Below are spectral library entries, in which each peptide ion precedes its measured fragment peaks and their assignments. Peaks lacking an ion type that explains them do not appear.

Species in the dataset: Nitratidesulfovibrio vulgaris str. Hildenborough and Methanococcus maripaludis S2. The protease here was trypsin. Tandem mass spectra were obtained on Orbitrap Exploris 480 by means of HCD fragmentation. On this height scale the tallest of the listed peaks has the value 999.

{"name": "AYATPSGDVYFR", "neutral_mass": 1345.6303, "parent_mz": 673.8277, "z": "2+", "peak_mz": [136.0761,145.0979,173.0929,175.1201,207.1136,235.1087,242.0786,260.0889,306.1464,336.1565,389.1835,407.1945,470.7318,485.2504,512.2504,521.2579,547.7701,584.3238,664.8179,756.3684,843.4020,923.4386,940.4565,1041.5037,1094.5284,1112.5430], "abundance": [135,30,89,63,305,367,47,62,203,30,23,82,249,35,48,52,92,110,35,79,149,25,999,126,39,185], "assignment": ["imm(Y)","int AT-28","int AT","y1","a2","b2","int SGD-18","int SGD","b3","int YAT","b4-18","b4","y8^2","y3","y9-18^2","y9^2","y10-18^2","y4","prec-18^2","y6","y7","y8-17","y8","y9","y10-18","y10"]}
Match confidence: 99%

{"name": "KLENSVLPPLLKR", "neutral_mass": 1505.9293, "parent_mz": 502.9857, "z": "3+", "peak_mz": [175.1196,183.1498,211.1438,242.1870,277.6505,286.6576,301.1523,313.7213,327.1839,331.1264,336.1893,362.2481,371.2301,416.2996,418.7916,430.1940,444.2107,468.2464,485.2736,529.3837,549.3764,554.2941,555.2813,572.3049,609.4152,626.4368,643.3777,653.3605,654.3494,671.3736,706.4672,723.4889,756.4629,766.4412,784.4587,836.5724], "abundance": [69,18,17,20,16,20,14,173,31,12,24,909,16,67,22,28,13,14,16,87,43,78,54,256,21,718,49,85,101,501,41,999,57,47,338,106], "assignment": ["y1","int LP-28","int LP","b2","b5-18^2","b5^2","int NSV","y5^2","b6-18^2","int ENS","b6^2","y6^2","b3","y3","y7^2","int ENSV","int LENS","b4-17","b4","y4","int PPLLK","b5-18","b5-17","b5","y5-17","y5","a6","b6-18","b6-17","b6","y6-17","y6","a7","b7-18","b7","y7"]}
Match confidence: 99%

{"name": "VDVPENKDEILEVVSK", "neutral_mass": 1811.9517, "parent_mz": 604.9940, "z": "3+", "peak_mz": [102.0551,129.1024,147.1131,187.1084,215.1032,234.1455,314.1735,333.2141,432.2831,469.2450,500.6036,561.3273,637.3576,674.4102,713.3094,741.3955,741.8938,750.4035,799.9362,857.4533,916.5420,1026.4824,1031.5658], "abundance": [56,233,114,181,470,229,56,149,106,56,165,148,105,179,67,64,81,999,124,88,56,76,135], "assignment": ["imm(E)","y1-18","y1","a2","b2","y2","b3","y3","y4","int PENK","y13^3","y5","y11^2","y6","int PENKDE","y13-18^2","y13-17^2","y13^2","y14^2","y15^2","y8","b9","y9"]}
Match confidence: 99%

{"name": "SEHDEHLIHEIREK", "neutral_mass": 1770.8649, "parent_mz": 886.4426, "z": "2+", "peak_mz": [110.0716,253.0943,258.1455,336.1299,354.1429,382.1347,432.2580,469.1700,545.3416,598.2110,652.3561,674.3859,707.2780,709.8818,735.2682,748.8665,769.8873,778.4056,811.4465,813.3948,820.3657,848.3572,877.4420,877.9364,924.5299,933.4481,961.4444,1037.6144,1098.5049,1157.6581,1174.6764,1227.5499,1285.7177,1286.7028,1303.7225,1340.6245,1418.7418], "abundance": [179,148,71,60,216,80,221,526,512,463,99,352,190,158,408,193,94,897,999,220,134,505,659,953,614,50,500,423,178,73,388,245,45,47,343,91,222], "assignment": ["imm(H)","int HD","y2-18","b3-18","b3","int EHD","y3","b4","y4","b5","y10^2","y5","a6","y11^2","b6","b12^2","y12-17^2","y12^2","y6","b13^2","a7","b7","prec-18^2","prec-17^2","y7","a8","b8","y8","b9","y9-17","y9","b10","y10-18","y10-17","y10","b11","y11"]}
Match confidence: 99%